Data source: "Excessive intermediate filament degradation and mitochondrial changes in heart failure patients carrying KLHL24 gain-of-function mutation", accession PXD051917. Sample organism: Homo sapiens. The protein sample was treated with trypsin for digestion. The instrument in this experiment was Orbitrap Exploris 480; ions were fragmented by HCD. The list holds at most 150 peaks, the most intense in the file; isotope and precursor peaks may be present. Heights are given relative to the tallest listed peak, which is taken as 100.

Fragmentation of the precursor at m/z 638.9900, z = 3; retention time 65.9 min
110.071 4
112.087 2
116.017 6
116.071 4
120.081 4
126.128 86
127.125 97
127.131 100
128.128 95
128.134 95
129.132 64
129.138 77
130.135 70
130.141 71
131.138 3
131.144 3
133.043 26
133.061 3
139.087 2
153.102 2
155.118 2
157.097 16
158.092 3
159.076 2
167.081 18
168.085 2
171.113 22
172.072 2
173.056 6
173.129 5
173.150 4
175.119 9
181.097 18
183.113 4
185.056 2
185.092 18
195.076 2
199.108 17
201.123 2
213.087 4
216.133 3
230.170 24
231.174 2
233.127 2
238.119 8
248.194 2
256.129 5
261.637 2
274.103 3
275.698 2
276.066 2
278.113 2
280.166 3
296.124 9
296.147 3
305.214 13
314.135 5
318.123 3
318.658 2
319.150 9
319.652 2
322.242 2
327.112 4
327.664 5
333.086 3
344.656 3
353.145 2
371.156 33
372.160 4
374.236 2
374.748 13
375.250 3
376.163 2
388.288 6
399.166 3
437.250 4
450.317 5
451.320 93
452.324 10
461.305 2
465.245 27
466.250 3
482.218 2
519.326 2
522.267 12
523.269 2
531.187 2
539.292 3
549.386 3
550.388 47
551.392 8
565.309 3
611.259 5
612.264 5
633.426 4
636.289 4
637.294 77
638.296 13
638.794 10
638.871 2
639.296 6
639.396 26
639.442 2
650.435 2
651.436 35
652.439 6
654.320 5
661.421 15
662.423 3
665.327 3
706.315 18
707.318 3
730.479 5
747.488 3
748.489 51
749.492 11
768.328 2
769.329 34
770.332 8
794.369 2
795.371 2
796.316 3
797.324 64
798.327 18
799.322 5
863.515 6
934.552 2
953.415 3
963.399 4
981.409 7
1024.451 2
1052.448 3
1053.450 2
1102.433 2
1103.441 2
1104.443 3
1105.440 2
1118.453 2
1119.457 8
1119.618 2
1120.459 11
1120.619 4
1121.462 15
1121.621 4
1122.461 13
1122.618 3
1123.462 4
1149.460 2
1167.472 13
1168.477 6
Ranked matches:
* (+304.21)-C(+57.02)GDC(+57.02)PSADPTVK(+304.21): 0.99
PTMs: a TMTpro tag on the N-terminus, carbamidomethylation on C1, carbamidomethylation on C4 and a TMTpro tag on K12
Calculated mass: 1913.9472 Da
Precursor mass error: +0.5 ppm
Explained intensity: 82%
Cleavages seen: 10 of 11
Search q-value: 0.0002
From protein: Elongator complex protein 1 (ELP1, O95163)
Position in protein: 453-464
Observed mass: 1913.948 Da
Identified fragments: 126.128: reporter ion | 127.125: reporter ion | 127.131: reporter ion | 128.128: reporter ion | 128.134: reporter ion | 129.132: reporter ion | 129.138: reporter ion | 130.135: reporter ion | 130.141: reporter ion | 131.138: reporter ion | 131.144: reporter ion | 133.043: immonium C(cam) | 157.097: internal PS-CO | 159.076: internal SA | 167.081: internal PS-H2O | 168.085: internal PS-H2O M+1 | 171.113: internal PT-CO | 173.056: internal GD | 173.129: internal TV-CO | 181.097: internal PT-H2O | 183.113: internal TV-H2O | 185.092: internal PS | 199.108: internal PT | 201.123: internal TV | 213.087: internal DP | 238.119: internal PSA-H2O | 256.129: internal PSA | 274.103: internal SAD | 275.698: y2 2+ | 276.066: internal DC(+57.02) | 296.124: internal DPT-H2O | 305.214: whole tag | 314.135: internal DPT | 333.086: internal GDC(+57.02) | 371.156: internal PSAD | 372.160: internal PSAD M+1 | 374.748: y4 2+ | 375.250: y4 2+ M+1 | 437.250: a1 | 451.320: y1 | 452.324: y1 M+1 | 465.245: b1 | 466.250: b1 M+1 | 522.267: b2 | 523.269: b2 M+1 | 550.388: y2 | 551.392: y2 M+1 | 633.426: y3-H2O | 637.294: b3 | 638.296: b3 M+1 | 639.296: b3 M+2 | 651.436: y3 | 652.439: y3 M+1 | 730.479: y4-H2O | 748.489: y4 | 749.492: y4 M+1 | 769.329: a4 | 770.332: a4 M+1 | 797.324: b4 | 798.327: b4 M+1 | 863.515: y5 | 934.552: y6 | 953.415: a6 | 963.399: b6-H2O | 981.409: b6 | 1024.451: a7 | 1052.448: b7 | 1053.450: b7 M+1 | 1149.460: b8-H2O | 1167.472: b8 | 1168.477: b8 M+1
Probable second peptide in the scan: (+304.21)-MGGDEFC(+57.02)R [z=2] - 175.119: y1 | 482.218: y3 | 611.259: y4 | 665.327: b4 | 794.369: b5